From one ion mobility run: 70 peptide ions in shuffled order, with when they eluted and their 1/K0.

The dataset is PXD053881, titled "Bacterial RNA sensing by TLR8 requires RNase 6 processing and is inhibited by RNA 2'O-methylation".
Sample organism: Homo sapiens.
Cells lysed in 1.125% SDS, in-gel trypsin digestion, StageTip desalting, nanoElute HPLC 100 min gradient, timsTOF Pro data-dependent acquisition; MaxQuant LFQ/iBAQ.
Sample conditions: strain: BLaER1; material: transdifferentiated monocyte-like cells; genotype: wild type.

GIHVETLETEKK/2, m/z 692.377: 14.0 min, 1/K0 0.986
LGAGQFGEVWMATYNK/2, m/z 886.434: 75.0 min, 1/K0 1.082
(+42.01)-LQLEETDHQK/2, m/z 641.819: 21.3 min, 1/K0 0.953
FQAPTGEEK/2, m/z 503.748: 12.7 min, 1/K0 0.848
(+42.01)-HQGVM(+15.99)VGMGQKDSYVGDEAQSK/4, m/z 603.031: 26.4 min, 1/K0 0.881
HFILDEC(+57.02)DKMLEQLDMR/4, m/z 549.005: 75.2 min, 1/K0 0.829
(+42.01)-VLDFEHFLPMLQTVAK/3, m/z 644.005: 95.2 min, 1/K0 0.899
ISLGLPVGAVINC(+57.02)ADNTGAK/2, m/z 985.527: 90.7 min, 1/K0 1.167
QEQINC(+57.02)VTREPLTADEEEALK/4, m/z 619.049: 48.1 min, 1/K0 0.883
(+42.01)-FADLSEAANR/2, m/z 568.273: 55.6 min, 1/K0 0.898
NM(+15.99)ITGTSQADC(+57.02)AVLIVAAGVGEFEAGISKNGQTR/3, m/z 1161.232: 90.9 min, 1/K0 1.334
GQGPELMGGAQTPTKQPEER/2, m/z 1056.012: 25.8 min, 1/K0 1.162
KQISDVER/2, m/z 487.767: 6.3 min, 1/K0 0.847
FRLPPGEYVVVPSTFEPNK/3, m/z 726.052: 73.8 min, 1/K0 0.884
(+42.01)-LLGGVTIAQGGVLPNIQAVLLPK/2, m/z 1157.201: 95.2 min, 1/K0 1.291
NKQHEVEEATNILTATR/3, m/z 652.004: 37.2 min, 1/K0 0.867
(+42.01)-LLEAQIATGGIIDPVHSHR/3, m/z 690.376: 72.4 min, 1/K0 0.910
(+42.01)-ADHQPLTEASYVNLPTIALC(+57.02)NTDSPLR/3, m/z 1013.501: 84.1 min, 1/K0 1.041
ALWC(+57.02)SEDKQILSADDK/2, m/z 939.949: 49.7 min, 1/K0 1.143
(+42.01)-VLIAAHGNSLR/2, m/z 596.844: 45.1 min, 1/K0 0.946
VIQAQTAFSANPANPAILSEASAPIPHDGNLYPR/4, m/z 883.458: 78.2 min, 1/K0 1.043
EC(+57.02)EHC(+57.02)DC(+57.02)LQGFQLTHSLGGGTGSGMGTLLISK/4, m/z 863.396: 74.9 min, 1/K0 0.917
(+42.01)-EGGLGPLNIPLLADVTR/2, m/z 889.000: 94.5 min, 1/K0 1.105
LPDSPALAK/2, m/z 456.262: 24.1 min, 1/K0 0.785
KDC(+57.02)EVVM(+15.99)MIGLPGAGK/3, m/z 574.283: 58.6 min, 1/K0 0.788
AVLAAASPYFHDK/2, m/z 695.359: 36.1 min, 1/K0 0.982
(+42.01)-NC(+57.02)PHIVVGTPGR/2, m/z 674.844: 31.1 min, 1/K0 0.950
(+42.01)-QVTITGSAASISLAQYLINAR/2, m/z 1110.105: 91.5 min, 1/K0 1.415
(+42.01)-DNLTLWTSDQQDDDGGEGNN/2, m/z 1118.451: 77.8 min, 1/K0 1.169
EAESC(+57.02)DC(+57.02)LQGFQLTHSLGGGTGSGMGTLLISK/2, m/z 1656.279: 80.1 min, 1/K0 1.497
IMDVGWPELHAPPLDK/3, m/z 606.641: 74.6 min, 1/K0 0.820
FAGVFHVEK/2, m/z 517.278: 29.6 min, 1/K0 0.869
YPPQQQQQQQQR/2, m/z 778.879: 6.7 min, 1/K0 0.988
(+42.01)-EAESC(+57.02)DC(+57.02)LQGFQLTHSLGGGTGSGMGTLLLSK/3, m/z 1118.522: 83.3 min, 1/K0 1.088
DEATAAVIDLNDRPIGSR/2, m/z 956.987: 55.5 min, 1/K0 1.216
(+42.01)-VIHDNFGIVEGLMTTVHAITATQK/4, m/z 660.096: 94.1 min, 1/K0 0.890
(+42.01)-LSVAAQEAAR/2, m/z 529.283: 28.0 min, 1/K0 0.850
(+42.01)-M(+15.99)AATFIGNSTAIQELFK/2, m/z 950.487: 91.1 min, 1/K0 1.151
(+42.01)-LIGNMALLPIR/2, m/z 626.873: 89.0 min, 1/K0 0.922
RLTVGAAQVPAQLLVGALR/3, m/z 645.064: 78.5 min, 1/K0 0.965
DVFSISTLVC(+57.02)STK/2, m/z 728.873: 80.5 min, 1/K0 1.035
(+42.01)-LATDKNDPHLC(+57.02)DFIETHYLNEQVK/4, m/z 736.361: 70.0 min, 1/K0 0.987
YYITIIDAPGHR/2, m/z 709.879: 52.1 min, 1/K0 1.036
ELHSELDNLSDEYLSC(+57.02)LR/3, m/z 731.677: 76.6 min, 1/K0 0.907
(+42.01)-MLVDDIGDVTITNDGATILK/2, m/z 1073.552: 90.5 min, 1/K0 1.250
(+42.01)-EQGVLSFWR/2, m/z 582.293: 81.2 min, 1/K0 0.865
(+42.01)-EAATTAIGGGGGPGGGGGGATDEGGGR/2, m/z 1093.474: 59.4 min, 1/K0 1.189
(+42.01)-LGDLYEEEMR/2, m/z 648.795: 62.1 min, 1/K0 0.955
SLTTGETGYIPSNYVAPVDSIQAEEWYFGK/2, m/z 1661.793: 86.8 min, 1/K0 1.494
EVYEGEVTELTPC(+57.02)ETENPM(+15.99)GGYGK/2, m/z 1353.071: 57.9 min, 1/K0 1.290
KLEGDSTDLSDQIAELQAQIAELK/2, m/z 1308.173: 88.5 min, 1/K0 1.346
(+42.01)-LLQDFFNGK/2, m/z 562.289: 84.3 min, 1/K0 0.861
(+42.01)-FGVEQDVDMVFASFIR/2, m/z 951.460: 95.4 min, 1/K0 1.214
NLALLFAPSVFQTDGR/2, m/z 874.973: 87.9 min, 1/K0 1.111
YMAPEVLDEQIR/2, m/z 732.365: 59.6 min, 1/K0 0.984
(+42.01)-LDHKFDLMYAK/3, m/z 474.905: 54.3 min, 1/K0 0.784
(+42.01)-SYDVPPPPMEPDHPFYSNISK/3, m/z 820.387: 70.4 min, 1/K0 0.941
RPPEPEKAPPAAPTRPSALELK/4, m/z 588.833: 30.1 min, 1/K0 0.929
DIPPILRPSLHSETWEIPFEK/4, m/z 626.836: 83.5 min, 1/K0 0.929
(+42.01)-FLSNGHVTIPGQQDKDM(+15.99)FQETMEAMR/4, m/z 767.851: 76.9 min, 1/K0 0.877
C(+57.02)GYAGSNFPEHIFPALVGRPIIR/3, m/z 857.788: 77.1 min, 1/K0 1.090
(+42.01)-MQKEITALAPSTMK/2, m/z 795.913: 57.8 min, 1/K0 1.040
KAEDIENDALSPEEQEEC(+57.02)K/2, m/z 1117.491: 30.7 min, 1/K0 1.178
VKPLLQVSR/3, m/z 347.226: 21.1 min, 1/K0 0.735
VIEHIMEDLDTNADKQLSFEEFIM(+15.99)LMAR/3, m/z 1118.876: 90.7 min, 1/K0 1.098
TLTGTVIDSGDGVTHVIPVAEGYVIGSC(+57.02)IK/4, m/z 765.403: 84.1 min, 1/K0 1.019
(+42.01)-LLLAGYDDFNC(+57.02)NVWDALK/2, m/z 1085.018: 95.1 min, 1/K0 1.214
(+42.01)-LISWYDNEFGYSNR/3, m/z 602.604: 85.5 min, 1/K0 0.840
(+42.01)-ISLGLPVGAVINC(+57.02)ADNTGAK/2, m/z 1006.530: 88.3 min, 1/K0 1.279
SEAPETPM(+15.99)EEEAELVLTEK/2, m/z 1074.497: 64.4 min, 1/K0 1.230